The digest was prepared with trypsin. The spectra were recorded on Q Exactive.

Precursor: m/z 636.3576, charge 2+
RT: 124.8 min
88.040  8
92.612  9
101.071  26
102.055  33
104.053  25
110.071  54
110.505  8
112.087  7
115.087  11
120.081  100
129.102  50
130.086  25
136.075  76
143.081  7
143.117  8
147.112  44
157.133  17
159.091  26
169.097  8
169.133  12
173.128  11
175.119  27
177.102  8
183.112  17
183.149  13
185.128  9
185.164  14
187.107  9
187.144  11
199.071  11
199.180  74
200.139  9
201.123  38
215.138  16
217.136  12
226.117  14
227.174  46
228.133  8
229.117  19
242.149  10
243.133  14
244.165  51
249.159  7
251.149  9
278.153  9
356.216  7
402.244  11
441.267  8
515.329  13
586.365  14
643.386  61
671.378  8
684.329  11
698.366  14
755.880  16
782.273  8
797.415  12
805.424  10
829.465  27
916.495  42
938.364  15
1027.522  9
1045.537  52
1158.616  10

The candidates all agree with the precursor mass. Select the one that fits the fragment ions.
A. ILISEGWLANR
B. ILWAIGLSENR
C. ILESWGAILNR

C, sequence ILESWGAILNR. Per candidate, the matched b and y ions number 4 for A, 4 for B and 11 for C.

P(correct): 0.99
Fragment ions: imm(E) = 102.06, imm(R-NH3) = 112.09, imm(W) = 159.09, y1 = 175.12, a2 = 199.18, b2 = 227.17, int GAI = 242.15, b3 = 356.22, y3 = 402.24, y4 = 515.33, y5 = 586.37, y6 = 643.39, y7 = 829.47, y8 = 916.50, y9-H2O = 1027.52, y9 = 1045.54, y10 = 1158.62